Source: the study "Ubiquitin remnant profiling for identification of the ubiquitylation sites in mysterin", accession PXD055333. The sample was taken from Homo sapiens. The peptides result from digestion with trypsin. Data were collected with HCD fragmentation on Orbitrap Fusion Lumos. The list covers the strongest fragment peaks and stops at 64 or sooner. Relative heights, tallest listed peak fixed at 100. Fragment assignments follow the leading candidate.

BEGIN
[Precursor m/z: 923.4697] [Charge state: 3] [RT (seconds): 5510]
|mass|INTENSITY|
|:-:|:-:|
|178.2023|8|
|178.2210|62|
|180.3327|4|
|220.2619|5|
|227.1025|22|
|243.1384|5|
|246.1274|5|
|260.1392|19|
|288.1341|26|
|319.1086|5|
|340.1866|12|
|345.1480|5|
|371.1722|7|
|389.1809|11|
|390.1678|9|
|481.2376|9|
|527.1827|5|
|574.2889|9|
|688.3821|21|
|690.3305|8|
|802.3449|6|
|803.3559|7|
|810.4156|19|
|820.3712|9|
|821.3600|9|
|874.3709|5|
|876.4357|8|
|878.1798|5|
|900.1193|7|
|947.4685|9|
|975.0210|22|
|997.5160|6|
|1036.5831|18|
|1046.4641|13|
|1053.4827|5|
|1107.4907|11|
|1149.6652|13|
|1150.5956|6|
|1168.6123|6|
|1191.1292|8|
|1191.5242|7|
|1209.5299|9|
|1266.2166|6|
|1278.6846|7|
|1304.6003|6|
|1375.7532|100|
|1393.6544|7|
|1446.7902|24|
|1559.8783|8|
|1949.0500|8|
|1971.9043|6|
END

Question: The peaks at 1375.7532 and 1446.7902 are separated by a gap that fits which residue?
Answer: Peak-to-peak difference 71.0370; matches alanine (A), residue mass 71.0371.

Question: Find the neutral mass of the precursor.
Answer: Taking the proton mass 1.00728 off the m/z and then multiplying by 3 gives 2767.387 Da.

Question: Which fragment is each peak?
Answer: int PE 227.1025; a2 260.1392; b2 288.1341; int C[Carbamidomethyl]GT 319.1086; int PEI 340.1866; b3-18 371.1722; b3 389.1809; int PEY 390.1678; y4 481.2376; int PEYLA 574.2889; y11^2+ 688.3821; b7-18 802.3449; y6 810.4156; b7 820.3712; y16^2+ 975.0210; y8 1036.5831; b9 1046.4641; y9 1149.6652; b10-18 1191.5242; b10 1209.5299; y10 1278.6846; b11-18 1304.6003; y11 1375.7532; b12 1393.6544; y12 1446.7902; y13 1559.8783; y16 1949.0500

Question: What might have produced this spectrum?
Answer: TWTLC[Carbamidomethyl]GTPEYLAPEIILSK[GG]GYNK
ID confidence: high, 99%

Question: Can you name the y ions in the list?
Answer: y4, y6, y8, y9, y10, y11, y12, y13 and y16.